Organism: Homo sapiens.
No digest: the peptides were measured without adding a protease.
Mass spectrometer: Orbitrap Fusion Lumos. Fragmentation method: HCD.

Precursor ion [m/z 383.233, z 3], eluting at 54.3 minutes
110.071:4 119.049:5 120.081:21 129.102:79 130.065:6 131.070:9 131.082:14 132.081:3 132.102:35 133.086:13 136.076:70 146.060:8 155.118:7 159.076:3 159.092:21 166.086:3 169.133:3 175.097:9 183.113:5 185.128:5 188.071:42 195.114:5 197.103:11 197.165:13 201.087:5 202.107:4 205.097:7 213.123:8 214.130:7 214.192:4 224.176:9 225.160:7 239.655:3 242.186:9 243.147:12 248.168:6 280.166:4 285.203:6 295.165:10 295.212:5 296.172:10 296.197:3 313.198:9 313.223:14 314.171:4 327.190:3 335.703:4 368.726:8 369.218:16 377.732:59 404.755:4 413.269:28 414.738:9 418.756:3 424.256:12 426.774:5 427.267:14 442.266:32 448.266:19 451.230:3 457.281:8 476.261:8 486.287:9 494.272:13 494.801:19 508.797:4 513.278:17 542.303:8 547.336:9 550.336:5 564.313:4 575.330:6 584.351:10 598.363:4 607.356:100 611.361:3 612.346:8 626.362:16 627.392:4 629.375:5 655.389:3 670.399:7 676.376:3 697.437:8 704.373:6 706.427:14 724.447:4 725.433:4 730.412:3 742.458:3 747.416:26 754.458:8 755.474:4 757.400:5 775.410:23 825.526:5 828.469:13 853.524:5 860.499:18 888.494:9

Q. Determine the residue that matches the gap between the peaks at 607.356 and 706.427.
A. The two peaks differ by 99.071; this matches valine (V), residue mass 99.068.

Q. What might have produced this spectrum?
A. KLAEVGRVYL
Confidence: 0.99

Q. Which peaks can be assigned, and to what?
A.
132.102: y1
136.076: imm(Y)
213.123: b4-NH3^2+
214.192: a2
224.176: b2-H2O
225.160: b2-NH3
242.186: b2
295.165: y2
295.212: b3-H2O
296.197: b3-NH3
313.198: internal VGR
313.223: b3
314.171: internal LAE
368.726: b7-H2O^2+
369.218: b7-NH3^2+
377.732: b7^2+
418.756: b8-NH3^2+
424.256: b4-H2O
427.267: b8^2+
442.266: b4
476.261: internal GRVY
508.797: b9^2+
550.336: y4
607.356: y5
706.427: y6
754.458: b7
825.526: a8
853.524: b8
888.494: y8-H2O

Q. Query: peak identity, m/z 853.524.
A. Assignment for m/z 853.524: b8, i.e. the first 8 residues (KLAEVGRV), charge 1+.